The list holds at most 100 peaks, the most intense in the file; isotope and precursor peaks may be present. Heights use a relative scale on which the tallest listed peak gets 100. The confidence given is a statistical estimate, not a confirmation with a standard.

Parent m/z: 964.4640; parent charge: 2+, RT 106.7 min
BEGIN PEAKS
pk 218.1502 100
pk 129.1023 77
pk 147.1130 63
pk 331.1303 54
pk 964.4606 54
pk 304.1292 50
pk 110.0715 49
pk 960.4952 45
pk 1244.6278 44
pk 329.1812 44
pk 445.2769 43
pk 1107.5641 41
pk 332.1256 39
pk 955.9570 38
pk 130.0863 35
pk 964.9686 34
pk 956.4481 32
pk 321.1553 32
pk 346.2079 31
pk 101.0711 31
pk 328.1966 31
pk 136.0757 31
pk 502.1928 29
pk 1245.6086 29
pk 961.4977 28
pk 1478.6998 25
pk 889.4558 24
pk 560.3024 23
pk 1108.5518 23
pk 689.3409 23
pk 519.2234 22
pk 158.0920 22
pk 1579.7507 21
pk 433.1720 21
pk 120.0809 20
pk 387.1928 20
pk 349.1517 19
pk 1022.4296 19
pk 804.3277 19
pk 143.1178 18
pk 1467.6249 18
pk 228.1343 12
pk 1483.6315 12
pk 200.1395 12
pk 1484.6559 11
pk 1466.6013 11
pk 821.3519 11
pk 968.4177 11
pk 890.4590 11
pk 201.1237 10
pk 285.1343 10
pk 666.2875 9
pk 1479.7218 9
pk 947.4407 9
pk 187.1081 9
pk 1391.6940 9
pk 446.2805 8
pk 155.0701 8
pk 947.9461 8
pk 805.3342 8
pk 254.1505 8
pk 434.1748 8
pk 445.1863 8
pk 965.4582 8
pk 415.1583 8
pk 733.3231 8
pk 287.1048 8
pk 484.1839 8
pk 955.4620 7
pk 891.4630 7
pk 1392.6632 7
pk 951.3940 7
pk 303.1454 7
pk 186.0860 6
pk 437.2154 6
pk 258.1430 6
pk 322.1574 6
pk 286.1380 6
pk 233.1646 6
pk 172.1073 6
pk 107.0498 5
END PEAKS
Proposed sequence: (+57.02)-QYTSFHFASLEDVQAK
Confidence: low
Precursor neutral mass: 1926.913 Da
Annotation:
101.07: immonium Q
110.07: immonium H
120.08: immonium F
129.10: y1-18
130.09: y1-17
136.08: immonium Y
147.11: y1
158.09: a1
186.09: b1
200.14: y2-18
201.12: y2-17
218.15: y2
228.13: internal VQ
285.13: internal FH
321.16: a2
322.16: a2 M+1
328.20: y3-18
329.18: y3-17
332.13: b2-17
346.21: y3
349.15: b2
433.17: b3-17
434.17: b3-17 M+1
445.28: y4
446.28: y4 M+1
519.22: b4-18
560.30: y5
666.29: b5-18
689.34: y6
733.32: b12-18^2
804.33: b6-17
805.33: b6-17 M+1
821.35: b6
889.46: y8
890.46: y8 M+1
891.46: y8 M+2
951.39: b7-17
955.46: precursor-18^2
955.96: precursor-17^2
960.50: y9
961.50: y9 M+1
964.46: precursor^2
964.97: precursor^2 M+1
968.42: b7
1022.43: b8-17
1107.56: y10
1244.63: y11
1391.69: y12
1466.60: b12-17
1478.70: y13
1483.63: b12
1579.75: y14

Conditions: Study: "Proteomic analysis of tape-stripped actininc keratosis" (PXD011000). Organism: Homo sapiens. Sample conditions: material: skin stratum corneum (tape strip); clinical group: actinic keratosis lesion. The peptides come from proteins digested with trypsin. Measured on Q Exactive (HCD).